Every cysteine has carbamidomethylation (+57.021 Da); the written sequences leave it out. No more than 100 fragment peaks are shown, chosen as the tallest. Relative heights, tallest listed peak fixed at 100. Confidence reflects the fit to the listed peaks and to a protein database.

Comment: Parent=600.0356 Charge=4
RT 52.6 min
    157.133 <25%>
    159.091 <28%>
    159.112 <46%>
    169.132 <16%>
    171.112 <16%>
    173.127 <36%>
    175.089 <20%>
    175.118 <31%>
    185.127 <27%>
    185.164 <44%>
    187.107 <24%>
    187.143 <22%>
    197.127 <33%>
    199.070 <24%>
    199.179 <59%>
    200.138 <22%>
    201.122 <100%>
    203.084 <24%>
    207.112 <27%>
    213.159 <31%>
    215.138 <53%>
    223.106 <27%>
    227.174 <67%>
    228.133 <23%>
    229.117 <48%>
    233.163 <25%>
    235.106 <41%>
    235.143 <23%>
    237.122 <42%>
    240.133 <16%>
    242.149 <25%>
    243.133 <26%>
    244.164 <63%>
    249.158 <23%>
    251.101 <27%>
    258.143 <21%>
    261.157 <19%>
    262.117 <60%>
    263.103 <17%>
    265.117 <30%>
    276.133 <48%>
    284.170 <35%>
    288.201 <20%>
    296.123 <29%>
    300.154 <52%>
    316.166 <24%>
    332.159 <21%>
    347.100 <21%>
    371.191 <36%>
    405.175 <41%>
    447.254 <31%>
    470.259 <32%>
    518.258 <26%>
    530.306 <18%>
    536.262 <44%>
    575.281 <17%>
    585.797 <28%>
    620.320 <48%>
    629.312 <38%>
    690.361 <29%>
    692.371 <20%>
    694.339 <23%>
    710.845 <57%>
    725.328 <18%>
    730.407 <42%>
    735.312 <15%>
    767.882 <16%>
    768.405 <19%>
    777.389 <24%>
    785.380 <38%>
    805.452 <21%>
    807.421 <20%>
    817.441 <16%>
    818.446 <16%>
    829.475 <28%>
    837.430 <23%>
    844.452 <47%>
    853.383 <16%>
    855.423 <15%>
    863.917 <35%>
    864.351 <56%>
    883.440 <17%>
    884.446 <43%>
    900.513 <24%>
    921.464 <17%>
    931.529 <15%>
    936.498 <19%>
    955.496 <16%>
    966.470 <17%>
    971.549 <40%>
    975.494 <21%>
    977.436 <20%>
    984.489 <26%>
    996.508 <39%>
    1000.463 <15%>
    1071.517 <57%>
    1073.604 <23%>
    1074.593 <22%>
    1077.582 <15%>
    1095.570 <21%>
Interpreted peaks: 276.13 = b2 | 284.17 = y2 | 300.15 = EIG internal | 347.10 = GCE internal | 371.19 = QEI internal | 405.18 = b3 | 518.26 = b4 | 530.31 = y4 | 536.26 = y9 2+ | 575.28 = b5 | 585.80 = y10 2+ | 629.31 = y11 2+ | 710.85 = y12 2+ | 735.31 = b6 | 768.41 = y6 | 864.35 = b7 | 883.44 = y7 | 966.47 = y8-H2O | 977.44 = b8 | 984.49 = y8 | 1071.52 = y9
Call: FQEIGCEIYSVSTDTHFVHK, very high, 99%
Chemical formula: C107H157N27O34S; Theoretical neutral mass: 2396.1107 Da; Mass error: +1.1 ppm; Bonds covered: 15 of 19; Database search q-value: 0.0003; Precursor neutral mass: 2396.113 Da

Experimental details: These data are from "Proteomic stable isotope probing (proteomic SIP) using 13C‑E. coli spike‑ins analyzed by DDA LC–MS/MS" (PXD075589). Experimental condition: organism: mouse gut microbiome with Escherichia coli spike-in; material: feces peptides spiked with E. coli peptides; treatment: 13C-labeled E. coli peptide spike-in; dose: 50 atom% 13C. Proteolysis was carried out with trypsin. The measurements used Orbitrap Fusion as the mass spectrometer and HCD for fragmentation.